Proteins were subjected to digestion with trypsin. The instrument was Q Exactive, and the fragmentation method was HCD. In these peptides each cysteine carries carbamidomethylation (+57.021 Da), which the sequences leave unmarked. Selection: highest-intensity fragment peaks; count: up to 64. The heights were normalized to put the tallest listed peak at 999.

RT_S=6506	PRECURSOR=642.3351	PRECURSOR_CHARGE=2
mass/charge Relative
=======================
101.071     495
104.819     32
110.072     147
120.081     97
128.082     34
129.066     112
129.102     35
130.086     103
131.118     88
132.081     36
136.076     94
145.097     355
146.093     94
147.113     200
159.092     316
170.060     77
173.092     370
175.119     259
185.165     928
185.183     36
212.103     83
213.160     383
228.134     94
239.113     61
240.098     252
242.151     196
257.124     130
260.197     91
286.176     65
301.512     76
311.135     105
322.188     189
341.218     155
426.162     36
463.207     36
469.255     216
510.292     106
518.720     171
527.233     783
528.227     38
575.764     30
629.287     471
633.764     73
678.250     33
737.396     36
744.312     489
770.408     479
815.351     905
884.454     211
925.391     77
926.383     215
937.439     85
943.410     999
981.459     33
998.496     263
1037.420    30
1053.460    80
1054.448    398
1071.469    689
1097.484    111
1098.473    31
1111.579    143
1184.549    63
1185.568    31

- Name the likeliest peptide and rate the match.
  TALNNPYSYLK (99%)

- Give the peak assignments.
  147.11: y1, 260.20: y2, 510.29: y4, 770.41: y6, 884.45: y7, 998.50: y8, 1111.58: y9, 173.09: b2, 286.18: b3, 129.10: y1-H2O, 130.09: y1-NH3, 981.46: y8-NH3, 145.10: a2, 136.08: Y immonium

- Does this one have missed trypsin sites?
  Zero.

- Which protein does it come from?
  Origin recognition complex subunit 3 (ORC3, A0A8V0XEB0, Gallus gallus), residues 603 to 613 (shared; other genes: 1).